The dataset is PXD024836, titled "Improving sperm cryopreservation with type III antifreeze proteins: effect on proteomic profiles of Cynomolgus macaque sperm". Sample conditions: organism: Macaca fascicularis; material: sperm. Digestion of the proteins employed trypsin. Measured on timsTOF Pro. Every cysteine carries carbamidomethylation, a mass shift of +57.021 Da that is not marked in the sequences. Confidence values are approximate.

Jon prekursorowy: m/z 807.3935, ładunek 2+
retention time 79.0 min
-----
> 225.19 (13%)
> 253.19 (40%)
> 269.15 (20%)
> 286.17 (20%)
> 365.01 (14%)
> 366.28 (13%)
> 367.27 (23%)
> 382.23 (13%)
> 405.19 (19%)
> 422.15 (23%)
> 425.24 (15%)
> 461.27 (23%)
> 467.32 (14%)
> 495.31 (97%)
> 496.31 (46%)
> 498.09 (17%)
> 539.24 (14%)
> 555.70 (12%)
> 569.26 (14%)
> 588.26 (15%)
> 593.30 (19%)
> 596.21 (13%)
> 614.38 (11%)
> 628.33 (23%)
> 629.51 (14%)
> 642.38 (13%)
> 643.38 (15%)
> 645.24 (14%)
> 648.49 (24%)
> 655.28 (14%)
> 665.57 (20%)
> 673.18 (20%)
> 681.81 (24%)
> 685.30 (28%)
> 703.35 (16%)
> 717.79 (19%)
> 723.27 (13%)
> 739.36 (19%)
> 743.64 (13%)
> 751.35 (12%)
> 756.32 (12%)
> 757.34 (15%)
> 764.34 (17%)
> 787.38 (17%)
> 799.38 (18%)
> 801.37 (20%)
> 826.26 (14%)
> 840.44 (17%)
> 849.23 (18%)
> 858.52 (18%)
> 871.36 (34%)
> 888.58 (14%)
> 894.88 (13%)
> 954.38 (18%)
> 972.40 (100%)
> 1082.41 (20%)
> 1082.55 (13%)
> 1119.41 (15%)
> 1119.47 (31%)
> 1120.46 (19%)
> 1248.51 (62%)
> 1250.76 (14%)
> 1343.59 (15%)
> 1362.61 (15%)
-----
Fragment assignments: 225.19: a2, 253.19: b2, 405.19: y3, 422.15: int. YEE, 467.32: a4, 495.31: b4, 614.38: a5, 642.38: b5, 655.28: y5, 756.32: y6, 840.44: b7-18, 871.36: y7, 954.38: y8-18, 972.40: y8, 1119.47: y9, 1248.51: y10, 1343.59: y11-18
Assignment: [Delta:H(2)C(2)]-LLLEFTDTSYEEK
Est. probability: 85%
Modifications: an acetaldehyde adduct on the N-terminus | Calculated monoisotopic mass: 1612.7872 Da | Precursor error: -9.1 ppm | Backbone bonds with an ion: 8 of 12 | Neutral mass: 1612.772 Da | Residues the ladder does not order: L1-L2, S9-Y10, E11-K13